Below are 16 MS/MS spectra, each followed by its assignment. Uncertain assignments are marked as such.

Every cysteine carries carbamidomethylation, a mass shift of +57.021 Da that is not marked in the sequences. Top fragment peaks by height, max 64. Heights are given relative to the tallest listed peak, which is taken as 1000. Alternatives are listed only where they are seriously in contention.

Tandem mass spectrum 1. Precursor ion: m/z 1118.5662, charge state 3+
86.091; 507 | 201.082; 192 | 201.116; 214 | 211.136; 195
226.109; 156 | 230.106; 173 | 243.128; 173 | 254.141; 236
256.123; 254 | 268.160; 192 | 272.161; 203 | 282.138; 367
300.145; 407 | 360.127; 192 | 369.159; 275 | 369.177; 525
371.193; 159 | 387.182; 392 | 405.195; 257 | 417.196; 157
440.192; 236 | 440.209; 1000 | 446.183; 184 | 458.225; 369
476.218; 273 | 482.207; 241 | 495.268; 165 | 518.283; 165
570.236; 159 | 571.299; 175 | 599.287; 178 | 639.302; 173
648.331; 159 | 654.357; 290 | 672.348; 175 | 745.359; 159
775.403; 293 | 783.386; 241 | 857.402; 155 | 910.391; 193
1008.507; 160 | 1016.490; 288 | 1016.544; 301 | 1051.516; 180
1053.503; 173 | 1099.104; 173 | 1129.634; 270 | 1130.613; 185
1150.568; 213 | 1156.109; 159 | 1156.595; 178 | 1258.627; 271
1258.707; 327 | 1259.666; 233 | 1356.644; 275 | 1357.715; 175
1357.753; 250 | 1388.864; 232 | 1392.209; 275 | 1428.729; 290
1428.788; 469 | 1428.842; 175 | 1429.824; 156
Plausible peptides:
1. [Acetyl]-ASVSALTEELDSITSELHAVEIQIQELTER (90%)
Backbone bonds with an ion: 11 of 29
Order not fixed by the main ion series: A1-S4, E8-L10, D11-H18, V20-E21, Q23-I24, Q25-E26, L27-R30
Ion assignments:
518.283 y4
775.403 y6
1016.544 y8
1129.634 y9
1357.715 y11
1428.788 y12
1156.109 y20²⁺
1392.209 y24²⁺
387.182 b4
458.225 b5
571.299 b6
672.348 b7
369.177 b4-H2O
440.209 b5-H2O
654.357 b7-H2O
783.386 b8-H2O
272.161 a3
371.193 internal-EIQ
417.196 internal-DSIT

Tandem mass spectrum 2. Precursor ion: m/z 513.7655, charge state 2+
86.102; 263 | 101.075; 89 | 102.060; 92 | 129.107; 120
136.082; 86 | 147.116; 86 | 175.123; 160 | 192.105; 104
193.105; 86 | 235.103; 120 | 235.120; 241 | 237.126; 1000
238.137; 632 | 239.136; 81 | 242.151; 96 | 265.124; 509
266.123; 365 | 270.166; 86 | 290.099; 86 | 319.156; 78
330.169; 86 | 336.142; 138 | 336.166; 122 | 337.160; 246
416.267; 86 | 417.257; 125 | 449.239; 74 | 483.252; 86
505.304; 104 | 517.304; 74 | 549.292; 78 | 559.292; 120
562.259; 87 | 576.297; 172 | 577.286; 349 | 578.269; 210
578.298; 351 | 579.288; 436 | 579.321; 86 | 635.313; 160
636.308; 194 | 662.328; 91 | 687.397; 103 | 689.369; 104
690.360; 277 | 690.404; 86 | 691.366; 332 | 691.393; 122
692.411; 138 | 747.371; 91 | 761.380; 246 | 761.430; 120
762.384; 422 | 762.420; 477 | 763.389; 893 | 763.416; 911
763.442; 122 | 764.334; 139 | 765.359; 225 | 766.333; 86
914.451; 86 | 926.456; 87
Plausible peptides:
1. QHLAQHHR (40%)
Ion assignments:
449.239 y3
577.286 y4
761.430 y6
266.123 b2
578.298 b5

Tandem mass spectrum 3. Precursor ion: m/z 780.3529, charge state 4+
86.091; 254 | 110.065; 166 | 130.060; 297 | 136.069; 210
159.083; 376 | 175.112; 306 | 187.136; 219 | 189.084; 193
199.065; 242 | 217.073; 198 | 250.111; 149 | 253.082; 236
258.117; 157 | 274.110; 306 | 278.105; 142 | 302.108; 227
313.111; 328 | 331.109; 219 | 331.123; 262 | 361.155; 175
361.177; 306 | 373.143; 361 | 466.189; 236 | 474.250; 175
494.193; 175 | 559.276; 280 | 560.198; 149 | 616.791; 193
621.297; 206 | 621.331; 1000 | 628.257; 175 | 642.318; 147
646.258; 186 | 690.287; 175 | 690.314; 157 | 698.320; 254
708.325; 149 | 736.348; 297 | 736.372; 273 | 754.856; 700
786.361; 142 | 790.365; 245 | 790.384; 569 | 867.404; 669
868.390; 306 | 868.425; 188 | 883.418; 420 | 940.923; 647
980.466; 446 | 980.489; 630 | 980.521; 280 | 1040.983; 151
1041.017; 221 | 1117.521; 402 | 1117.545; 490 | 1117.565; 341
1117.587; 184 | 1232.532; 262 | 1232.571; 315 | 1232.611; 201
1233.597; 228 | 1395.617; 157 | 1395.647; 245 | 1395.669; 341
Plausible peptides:
1. DTNYTLNTDSLDWALYDHLMDFLADR (99%)
Backbone bonds with an ion: 16 of 25
Order not fixed by the main ion series: D1-N3, T5-L6, N7-D9, S10-L11, F22-L23, A24-R26
Ion assignments:
361.177 y3
621.331 y5
736.372 y6
867.404 y7
980.489 y8
1117.545 y9
559.276 y9²⁺
1232.571 y10
616.791 y10²⁺
1395.647 y11
698.320 y11²⁺
754.856 y12²⁺
790.384 y13²⁺
883.418 y14²⁺
940.923 y15²⁺
1040.983 y17²⁺
331.123 b3
494.193 b4
708.325 b6
313.111 b3-H2O
690.314 b6-H2O
1117.521 b19-H2O²⁺
189.084 a2

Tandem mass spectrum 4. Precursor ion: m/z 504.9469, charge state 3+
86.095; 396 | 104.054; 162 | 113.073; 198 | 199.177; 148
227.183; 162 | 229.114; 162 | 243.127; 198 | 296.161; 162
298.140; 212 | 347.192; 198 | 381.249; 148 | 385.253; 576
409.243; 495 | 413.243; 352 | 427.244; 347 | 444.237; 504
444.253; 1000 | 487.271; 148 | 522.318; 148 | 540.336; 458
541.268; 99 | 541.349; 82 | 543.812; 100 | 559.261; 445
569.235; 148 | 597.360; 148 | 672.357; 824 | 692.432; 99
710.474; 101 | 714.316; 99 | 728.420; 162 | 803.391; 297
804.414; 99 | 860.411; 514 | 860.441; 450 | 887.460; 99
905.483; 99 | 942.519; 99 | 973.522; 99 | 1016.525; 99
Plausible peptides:
1. ELAILLGMLDPAEK (90%)
Backbone bonds with an ion: 6 of 13
Order not fixed by the main ion series: E1-L5, L9-D10, A12-K14
Ion assignments:
347.192 y3
444.253 y4
672.357 y6
803.391 y7
860.411 y8
540.336 b5
541.268 y5-H2O
296.161 b3-H2O
409.243 b4-H2O
692.432 b7-H2O
298.140 internal-PAE
86.095 imm L/I
104.054 imm M

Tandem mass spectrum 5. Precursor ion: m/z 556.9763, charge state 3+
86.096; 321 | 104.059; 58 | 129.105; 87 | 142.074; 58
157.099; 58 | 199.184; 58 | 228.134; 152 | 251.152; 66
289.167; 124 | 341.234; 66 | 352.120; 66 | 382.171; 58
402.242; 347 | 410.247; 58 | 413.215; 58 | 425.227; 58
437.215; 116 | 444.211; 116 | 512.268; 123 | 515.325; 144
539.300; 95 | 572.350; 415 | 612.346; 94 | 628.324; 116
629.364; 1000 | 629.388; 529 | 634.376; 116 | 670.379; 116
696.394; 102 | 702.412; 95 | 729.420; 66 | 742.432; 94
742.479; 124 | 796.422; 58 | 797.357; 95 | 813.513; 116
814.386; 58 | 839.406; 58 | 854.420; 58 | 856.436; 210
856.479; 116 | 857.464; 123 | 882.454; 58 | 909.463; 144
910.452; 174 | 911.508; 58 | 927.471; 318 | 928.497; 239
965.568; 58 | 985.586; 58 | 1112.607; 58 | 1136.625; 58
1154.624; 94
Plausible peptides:
1. LLNSELADALGGLLNR (98%)
Backbone bonds with an ion: 8 of 15
Order not fixed by the main ion series: L1-L6, A7-D8, N15-R16
Ion assignments:
289.167 y2
402.242 y3
515.325 y4
572.350 y5
629.364 y6
670.379 b6
856.436 b8
927.471 b9
1154.624 b12
612.346 y6-NH3
911.508 y9-NH3
410.247 b4-H2O
839.406 b8-NH3
909.463 b9-H2O
910.452 b9-NH3
199.184 a2
228.134 internal-LN
86.096 imm L/I

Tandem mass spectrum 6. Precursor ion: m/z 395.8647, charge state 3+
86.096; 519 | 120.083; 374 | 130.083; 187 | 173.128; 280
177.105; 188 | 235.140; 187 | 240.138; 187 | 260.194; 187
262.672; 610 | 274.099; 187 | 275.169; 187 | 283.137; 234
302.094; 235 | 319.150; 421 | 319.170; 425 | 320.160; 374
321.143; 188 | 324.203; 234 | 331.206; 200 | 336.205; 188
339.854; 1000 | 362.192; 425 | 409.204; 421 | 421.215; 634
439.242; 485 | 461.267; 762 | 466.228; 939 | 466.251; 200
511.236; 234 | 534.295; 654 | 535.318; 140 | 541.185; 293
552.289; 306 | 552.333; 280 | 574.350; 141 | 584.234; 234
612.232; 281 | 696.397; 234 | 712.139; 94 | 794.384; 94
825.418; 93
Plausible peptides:
1. FYDDAIVSQK (90%)
Backbone bonds with an ion: 4 of 9
Order not fixed by the main ion series: F1-D4, V7-S8, Q9-K10
Ion assignments:
275.169 y2
461.267 y4
574.350 y5
541.185 b4
612.232 b5
130.083 y1-NH3
511.236 y9-NH3²⁺
283.137 a2
584.234 a5
302.094 internal-DDA
86.096 imm L/I

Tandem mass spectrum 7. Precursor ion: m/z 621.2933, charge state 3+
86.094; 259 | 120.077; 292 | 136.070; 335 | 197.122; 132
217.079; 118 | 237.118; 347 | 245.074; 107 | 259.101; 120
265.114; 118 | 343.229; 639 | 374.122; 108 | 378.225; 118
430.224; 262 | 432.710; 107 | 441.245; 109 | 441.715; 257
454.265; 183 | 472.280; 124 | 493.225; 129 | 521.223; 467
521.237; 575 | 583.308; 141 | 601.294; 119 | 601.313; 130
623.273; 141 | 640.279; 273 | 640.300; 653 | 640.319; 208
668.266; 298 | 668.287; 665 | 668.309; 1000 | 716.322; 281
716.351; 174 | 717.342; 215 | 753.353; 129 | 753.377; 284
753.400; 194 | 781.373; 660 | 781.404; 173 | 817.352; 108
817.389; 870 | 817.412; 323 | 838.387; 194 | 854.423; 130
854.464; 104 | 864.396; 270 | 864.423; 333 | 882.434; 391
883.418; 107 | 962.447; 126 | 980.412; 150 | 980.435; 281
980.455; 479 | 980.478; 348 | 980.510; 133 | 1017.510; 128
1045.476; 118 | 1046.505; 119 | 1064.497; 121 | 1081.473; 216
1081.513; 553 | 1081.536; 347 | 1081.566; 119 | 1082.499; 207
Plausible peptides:
1. RGFCFITYTDEEPVK (99%)
Backbone bonds with an ion: 9 of 14
Order not fixed by the main ion series: R1-C4, P13-K15
Ion assignments:
343.229 y3
472.280 y4
601.313 y5
716.351 y6
817.389 y7
980.455 y8
1081.513 y9
521.223 b4
668.287 b5
781.373 b6
882.434 b7
441.715 b7²⁺
1045.476 b8
454.265 y4-H2O
583.308 y5-H2O
962.447 y8-H2O
1064.497 y9-NH3
864.423 b7-H2O
432.710 b7-H2O²⁺
640.300 a5
753.377 a6
854.423 a7
217.079 internal-TD
245.074 internal-DE
86.094 imm L/I

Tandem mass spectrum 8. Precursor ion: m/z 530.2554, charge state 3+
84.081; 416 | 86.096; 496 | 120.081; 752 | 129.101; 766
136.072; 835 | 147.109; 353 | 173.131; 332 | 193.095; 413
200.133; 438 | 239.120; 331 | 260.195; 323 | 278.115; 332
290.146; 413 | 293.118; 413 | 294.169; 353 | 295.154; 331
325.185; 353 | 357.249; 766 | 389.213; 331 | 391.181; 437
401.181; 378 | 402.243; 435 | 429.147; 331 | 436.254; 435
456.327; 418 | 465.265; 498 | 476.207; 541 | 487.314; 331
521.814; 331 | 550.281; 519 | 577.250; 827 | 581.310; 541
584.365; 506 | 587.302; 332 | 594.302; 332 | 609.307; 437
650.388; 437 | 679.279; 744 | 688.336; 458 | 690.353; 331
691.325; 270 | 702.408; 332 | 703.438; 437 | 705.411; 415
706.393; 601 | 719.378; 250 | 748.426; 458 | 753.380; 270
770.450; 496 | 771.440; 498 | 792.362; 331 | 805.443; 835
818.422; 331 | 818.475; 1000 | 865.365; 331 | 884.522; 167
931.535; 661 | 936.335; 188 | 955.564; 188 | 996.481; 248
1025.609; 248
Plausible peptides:
1. YNEETFGYEVPIK (99%)
Backbone bonds with an ion: 6 of 12
Order not fixed by the main ion series: Y1-N2, E3-F6, Y8-E9, I12-K13
Ion assignments:
260.195 y2
357.249 y3
456.327 y4
748.426 y6
805.443 y7
278.115 b2
129.101 y1-H2O
84.081 imm K-NH3
86.096 imm L/I
120.081 imm F

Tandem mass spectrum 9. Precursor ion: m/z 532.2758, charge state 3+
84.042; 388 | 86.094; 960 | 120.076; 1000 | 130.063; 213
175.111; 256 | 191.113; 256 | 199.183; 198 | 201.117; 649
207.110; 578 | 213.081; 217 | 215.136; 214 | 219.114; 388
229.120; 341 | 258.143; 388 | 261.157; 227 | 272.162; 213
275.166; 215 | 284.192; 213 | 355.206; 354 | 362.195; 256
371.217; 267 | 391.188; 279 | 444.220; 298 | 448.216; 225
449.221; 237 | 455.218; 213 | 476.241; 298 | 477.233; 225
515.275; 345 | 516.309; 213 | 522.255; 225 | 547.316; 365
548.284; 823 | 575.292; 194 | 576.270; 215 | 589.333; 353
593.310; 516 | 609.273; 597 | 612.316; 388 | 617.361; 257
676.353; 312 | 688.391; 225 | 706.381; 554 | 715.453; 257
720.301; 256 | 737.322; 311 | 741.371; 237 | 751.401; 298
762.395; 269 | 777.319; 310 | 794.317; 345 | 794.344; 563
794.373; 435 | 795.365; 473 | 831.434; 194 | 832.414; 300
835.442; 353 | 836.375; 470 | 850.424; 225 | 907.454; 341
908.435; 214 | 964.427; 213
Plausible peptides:
1. AFVSGLLIGQCSSQK (99%)
Backbone bonds with an ion: 7 of 14
Order not fixed by the main ion series: V3-L7, C11-S13, Q14-K15
Ion assignments:
275.166 y2
609.273 y5
737.322 y6
794.344 y7
762.395 y14²⁺
219.114 b2
688.391 b7
258.143 y2-NH3
720.301 y6-NH3
777.319 y7-NH3
444.220 b5-H2O
86.094 imm L/I

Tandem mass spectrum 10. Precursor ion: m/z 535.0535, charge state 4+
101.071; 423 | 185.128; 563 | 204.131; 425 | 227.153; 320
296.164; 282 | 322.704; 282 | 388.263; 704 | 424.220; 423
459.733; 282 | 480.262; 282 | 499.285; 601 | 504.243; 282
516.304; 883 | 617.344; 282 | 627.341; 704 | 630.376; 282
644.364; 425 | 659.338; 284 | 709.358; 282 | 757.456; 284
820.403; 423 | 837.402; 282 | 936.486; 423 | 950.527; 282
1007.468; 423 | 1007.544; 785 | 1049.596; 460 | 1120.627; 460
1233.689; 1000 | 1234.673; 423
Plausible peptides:
1. ALVQTEDHLLLFLQQLAGK (90%)
Backbone bonds with an ion: 8 of 18
Order not fixed by the main ion series: A1-L2, V3-E6, D7-L11, L16-A17, G18-K19
Ion assignments:
204.131 y2
388.263 y4
516.304 y5
644.364 y6
757.456 y7
499.285 y13³⁺
185.128 b2
1233.689 b11
617.344 b11²⁺
627.341 y6-NH3
101.071 imm Q

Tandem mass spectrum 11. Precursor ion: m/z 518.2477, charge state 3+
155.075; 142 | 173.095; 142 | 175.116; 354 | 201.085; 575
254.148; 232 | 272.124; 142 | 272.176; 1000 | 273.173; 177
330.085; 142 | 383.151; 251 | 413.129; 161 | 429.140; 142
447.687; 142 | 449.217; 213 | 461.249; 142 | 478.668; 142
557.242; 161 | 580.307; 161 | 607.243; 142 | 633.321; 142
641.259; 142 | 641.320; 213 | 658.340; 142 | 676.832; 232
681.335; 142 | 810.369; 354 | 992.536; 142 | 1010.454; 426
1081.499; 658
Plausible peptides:
1. AEAEAEAGSPRPDPR (90%)
Backbone bonds with an ion: 4 of 14
Order not fixed by the main ion series: A1-E2, E4-D13
Ion assignments:
175.116 y1
272.176 y2
641.320 y12²⁺
676.832 y13²⁺
201.085 b2
272.124 b3
383.151 b4-H2O
173.095 a2

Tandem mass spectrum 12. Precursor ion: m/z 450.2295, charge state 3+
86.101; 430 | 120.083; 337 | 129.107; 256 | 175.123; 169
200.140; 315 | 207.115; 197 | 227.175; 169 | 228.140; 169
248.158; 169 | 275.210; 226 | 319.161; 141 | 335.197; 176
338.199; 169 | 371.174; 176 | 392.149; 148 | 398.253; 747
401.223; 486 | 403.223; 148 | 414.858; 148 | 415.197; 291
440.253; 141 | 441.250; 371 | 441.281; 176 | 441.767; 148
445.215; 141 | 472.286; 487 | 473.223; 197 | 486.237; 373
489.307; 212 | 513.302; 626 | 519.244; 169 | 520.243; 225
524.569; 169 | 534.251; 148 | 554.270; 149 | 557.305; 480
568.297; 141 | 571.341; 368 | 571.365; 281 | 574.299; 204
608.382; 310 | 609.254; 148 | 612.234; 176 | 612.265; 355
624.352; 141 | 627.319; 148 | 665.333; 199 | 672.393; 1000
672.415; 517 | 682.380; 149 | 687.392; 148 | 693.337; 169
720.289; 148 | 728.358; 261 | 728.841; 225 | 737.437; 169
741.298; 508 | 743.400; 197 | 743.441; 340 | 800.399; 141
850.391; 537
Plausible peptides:
1. RGLAPIECYNR (90%)
Backbone bonds with an ion: 5 of 10
Order not fixed by the main ion series: R1-A4, C8-N10
Ion assignments:
175.123 y1
612.265 y4
741.298 y5
398.253 b4
248.158 b5²⁺
608.382 b6
737.437 b7

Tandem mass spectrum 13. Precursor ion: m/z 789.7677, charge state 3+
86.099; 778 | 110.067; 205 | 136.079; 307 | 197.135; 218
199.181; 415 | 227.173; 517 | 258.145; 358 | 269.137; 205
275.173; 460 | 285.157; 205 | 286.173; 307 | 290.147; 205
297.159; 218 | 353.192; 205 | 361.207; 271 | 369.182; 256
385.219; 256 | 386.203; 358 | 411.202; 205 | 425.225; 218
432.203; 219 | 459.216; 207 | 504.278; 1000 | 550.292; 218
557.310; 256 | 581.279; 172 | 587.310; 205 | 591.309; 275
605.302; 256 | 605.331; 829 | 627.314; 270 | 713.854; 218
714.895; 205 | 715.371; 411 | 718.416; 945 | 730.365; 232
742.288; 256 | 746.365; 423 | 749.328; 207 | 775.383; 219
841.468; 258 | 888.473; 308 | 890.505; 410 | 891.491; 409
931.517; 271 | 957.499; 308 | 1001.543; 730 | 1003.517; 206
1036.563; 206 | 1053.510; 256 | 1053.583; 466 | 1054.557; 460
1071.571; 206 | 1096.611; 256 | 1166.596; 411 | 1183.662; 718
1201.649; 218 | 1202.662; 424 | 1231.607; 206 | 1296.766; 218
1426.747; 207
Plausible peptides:
1. IILGGFSQGGALSLYTALTTQQK (90%)
Backbone bonds with an ion: 9 of 22
Order not fixed by the main ion series: L3-G5, F6-A11, L12-S13, L14-Y15, T16-A17, T20-Q21, Q22-K23
Ion assignments:
275.173 y2
504.278 y4
605.331 y5
718.416 y6
890.505 y8
957.499 y18²⁺
227.173 b2
1001.543 b11
1201.649 b13
258.145 y2-NH3
385.219 y3-H2O
386.203 y3-NH3
587.310 y5-H2O
1096.611 b12-H2O
1183.662 b13-H2O
199.181 a2
86.099 imm L/I

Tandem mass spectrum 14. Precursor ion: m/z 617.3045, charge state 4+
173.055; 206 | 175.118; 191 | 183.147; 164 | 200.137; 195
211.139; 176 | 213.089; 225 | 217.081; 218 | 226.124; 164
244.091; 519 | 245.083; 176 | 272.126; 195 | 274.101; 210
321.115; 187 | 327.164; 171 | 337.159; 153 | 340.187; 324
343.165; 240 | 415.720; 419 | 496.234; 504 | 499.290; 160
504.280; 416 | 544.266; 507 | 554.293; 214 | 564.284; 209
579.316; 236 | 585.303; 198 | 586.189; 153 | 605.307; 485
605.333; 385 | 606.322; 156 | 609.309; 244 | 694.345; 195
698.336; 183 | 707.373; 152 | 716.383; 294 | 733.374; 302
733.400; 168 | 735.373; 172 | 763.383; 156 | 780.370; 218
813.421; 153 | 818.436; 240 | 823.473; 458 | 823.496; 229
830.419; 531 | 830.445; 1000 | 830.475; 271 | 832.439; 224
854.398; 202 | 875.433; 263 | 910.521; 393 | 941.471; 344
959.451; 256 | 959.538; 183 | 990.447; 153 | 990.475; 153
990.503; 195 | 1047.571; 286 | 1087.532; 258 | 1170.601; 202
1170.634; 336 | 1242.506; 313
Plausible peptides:
1. DGAVNGPSVVGDQTPIEPQTSIER (90%)
Backbone bonds with an ion: 9 of 23
Order not fixed by the main ion series: D1-G2, N5-T14, P15-E17, S21-E23
Ion assignments:
175.118 y1
504.280 y4
605.333 y5
733.374 y6
830.445 y7
415.720 y7²⁺
585.303 y10²⁺
173.055 b2
244.091 b3
343.165 b4
813.421 y7-NH3
941.471 y8-H2O
327.164 internal-QTP
340.187 internal-PIE

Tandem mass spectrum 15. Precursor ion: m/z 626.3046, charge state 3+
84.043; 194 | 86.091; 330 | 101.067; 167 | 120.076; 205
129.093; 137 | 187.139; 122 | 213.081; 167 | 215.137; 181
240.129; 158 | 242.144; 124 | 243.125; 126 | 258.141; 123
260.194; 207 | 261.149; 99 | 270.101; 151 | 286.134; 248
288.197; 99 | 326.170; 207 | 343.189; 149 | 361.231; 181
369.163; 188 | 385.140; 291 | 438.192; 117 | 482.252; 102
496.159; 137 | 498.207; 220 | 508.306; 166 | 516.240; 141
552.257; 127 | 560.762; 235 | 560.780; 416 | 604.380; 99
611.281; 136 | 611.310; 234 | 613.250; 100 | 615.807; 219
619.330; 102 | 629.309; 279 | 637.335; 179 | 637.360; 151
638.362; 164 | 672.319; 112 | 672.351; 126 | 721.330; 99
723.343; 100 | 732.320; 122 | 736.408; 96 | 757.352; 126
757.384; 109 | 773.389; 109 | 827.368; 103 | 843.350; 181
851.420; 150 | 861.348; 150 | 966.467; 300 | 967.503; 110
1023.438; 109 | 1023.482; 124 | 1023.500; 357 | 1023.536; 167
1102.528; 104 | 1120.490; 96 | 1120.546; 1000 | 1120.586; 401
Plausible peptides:
1. GDLETLQPGDDVEFTIK (90%)
Backbone bonds with an ion: 9 of 16
Order not fixed by the main ion series: G1-L3, E4-L6, F14-T15, I16-K17
Ion assignments:
260.194 y2
508.306 y4
637.360 y5
736.408 y6
966.467 y8
1023.500 y9
1120.546 y10
560.780 y10²⁺
286.134 b3
629.309 b6
757.384 b7
619.330 y5-H2O
1102.528 y10-H2O
552.257 y10-NH3²⁺
615.807 y11-H2O²⁺
672.351 y12-H2O²⁺
498.207 b5-H2O
611.310 b6-H2O
258.141 a3
84.043 imm E-H2O

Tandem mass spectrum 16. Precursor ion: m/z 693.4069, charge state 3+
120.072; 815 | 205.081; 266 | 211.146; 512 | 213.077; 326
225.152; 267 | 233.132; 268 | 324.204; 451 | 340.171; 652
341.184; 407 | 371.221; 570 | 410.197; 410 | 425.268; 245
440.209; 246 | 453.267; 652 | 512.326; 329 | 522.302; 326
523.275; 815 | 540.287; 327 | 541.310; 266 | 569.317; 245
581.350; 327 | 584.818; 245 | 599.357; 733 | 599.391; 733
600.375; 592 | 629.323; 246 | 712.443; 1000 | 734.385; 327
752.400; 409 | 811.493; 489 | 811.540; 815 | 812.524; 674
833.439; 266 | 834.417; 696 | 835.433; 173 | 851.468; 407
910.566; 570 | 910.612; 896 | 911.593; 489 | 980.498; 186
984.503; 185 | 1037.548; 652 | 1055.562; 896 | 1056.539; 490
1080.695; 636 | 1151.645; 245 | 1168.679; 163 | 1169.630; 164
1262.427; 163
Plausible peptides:
1. QALNLPDVFGLVVLPLELK (90%)
Backbone bonds with an ion: 7 of 18
Order not fixed by the main ion series: Q1-D7, V13-L14, P15-K19
Ion assignments:
599.391 y5
811.540 y7
910.612 y8
1080.695 y10
752.400 b7
851.468 b8
1055.562 b10
712.443 y13-H2O²⁺
410.197 b4-NH3
522.302 b5-H2O
734.385 b7-H2O
1037.548 b10-H2O

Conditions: Organism of origin: Homo sapiens. For digestion, trypsin was used. MS instrument: TripleTOF 5600.